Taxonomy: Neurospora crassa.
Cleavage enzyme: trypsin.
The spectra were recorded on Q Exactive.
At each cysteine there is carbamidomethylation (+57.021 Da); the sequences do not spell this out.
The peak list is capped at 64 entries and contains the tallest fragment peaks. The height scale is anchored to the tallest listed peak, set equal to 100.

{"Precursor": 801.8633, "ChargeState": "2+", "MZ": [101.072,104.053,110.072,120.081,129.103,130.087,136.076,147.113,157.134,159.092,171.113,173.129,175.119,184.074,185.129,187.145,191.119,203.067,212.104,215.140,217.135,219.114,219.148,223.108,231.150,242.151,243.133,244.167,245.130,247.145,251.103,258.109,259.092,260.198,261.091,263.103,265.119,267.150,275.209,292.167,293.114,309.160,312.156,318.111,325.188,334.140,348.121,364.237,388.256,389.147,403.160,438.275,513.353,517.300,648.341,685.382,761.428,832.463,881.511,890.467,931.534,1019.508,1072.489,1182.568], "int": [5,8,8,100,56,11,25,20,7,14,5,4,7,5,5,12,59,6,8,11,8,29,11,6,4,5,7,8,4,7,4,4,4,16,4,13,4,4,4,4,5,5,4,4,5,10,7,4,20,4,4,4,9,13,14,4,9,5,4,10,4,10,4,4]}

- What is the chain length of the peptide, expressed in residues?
  14 residues in total.

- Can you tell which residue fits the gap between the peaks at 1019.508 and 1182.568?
  Peak-to-peak difference 163.060; matches tyrosine (Y), residue mass 163.063.

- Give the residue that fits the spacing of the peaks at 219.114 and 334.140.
  The residue matching the gap of 115.026 is aspartate (D), residue mass 115.027.

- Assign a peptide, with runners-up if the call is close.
  AFDSYEELMEGALK, probability 90%

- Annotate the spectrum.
  120.081 -> immonium F; 191.119 -> a2; 129.103 -> y1-H2O; 219.114 -> b2; 136.076 -> immonium Y; 147.113 -> y1; 388.256 -> y4; 260.198 -> y2; 648.341 -> y6; 517.300 -> y5; 263.103 -> int. FD; 215.140 -> int. EL-CO; 130.087 -> y1-NH3; 334.140 -> b3; 1019.508 -> y9; 890.467 -> y8; 761.428 -> y7; 104.053 -> immonium M; 243.133 -> int. EL; 157.134 -> int. AL-CO; 203.067 -> int. DS; 223.108 -> int. SY-CO; 185.129 -> int. AL; 293.114 -> int. YE; 242.151 -> int. GAL; 259.092 -> int. EE; 245.130 -> int. LM; 318.111 -> int. MEG; 258.109 -> int. EGA; 261.091 -> int. ME; 251.103 -> int. SY; 1182.568 -> y10; 403.160 -> b4-H2O; 265.119 -> int. YE-CO; 389.147 -> int. MEGA

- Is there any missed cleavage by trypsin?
  None were missed.